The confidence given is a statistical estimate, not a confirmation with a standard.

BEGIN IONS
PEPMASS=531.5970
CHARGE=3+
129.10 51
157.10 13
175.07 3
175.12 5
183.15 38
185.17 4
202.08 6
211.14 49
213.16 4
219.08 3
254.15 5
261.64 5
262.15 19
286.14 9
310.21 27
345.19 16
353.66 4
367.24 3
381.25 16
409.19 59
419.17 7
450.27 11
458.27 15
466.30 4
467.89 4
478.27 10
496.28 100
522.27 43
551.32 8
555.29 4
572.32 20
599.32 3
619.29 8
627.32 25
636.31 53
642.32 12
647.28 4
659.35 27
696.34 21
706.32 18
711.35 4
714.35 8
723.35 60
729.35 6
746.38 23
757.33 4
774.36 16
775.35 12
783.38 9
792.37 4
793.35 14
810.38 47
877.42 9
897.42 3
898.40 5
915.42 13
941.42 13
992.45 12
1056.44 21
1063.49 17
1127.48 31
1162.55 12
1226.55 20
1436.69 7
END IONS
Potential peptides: {"GVPLVADMSSNIM(ox)SR": "99%"}
PTMs: oxidation on M13; Formula: C65H113N19O23S2; Monoisotopic mass: 1591.7698 Da; Share of listed intensity explained: 85%; Backbone bonds with an ion: 13 of 14; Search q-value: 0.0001; Neutral mass: 1591.769 Da
Identified fragments:
129.10,a(2)
157.10,b(2)
175.07,int. SS
175.12,y(1)
183.15,int. PL-CO
185.17,int. LV-CO
202.08,int. SN
211.14,int. PL
213.16,int. LV
219.08,int. MS
254.15,b(3)
261.64,y(4)^2+
262.15,y(2)
286.14,int. VAD
310.21,int. VPL
345.19,y(3)-CH4SO
353.66,y(6)-NH3^2+
367.24,b(4)
381.25,int. PLVA
409.19,y(3)
458.27,y(4)-CH4SO
466.30,b(5)
496.28,int. PLVAD
522.27,y(4)
572.32,y(5)-CH4SO
619.29,y(5)-NH3
627.32,int. PLVADM
636.31,y(5)
659.35,y(6)-CH4SO
706.32,y(6)-NH3
723.35,y(6)
746.38,y(7)-CH4SO
792.37,y(7)-H2O
793.35,y(7)-NH3
810.38,y(7)
877.42,y(8)-CH4SO
941.42,y(8)
992.45,y(9)-CH4SO
1056.44,y(9)
1063.49,y(10)-CH4SO
1127.48,y(10)
1162.55,y(11)-CH4SO
1226.55,y(11)
1436.69,y(13)

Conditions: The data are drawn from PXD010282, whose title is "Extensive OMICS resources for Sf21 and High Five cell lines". Organisms in this study: Spodoptera frugiperda and Trichoplusia ni. Experimental condition: strain: High Five; material: cells; extract: tryptic peptides, high pH reversed-phase prefractionated; method: MaxQuant Andromeda peak list, HCD FTMS. Proteins were proteolysed with trypsin. Fragment peaks have been charge-reduced to 1+ wherever their charge could be determined.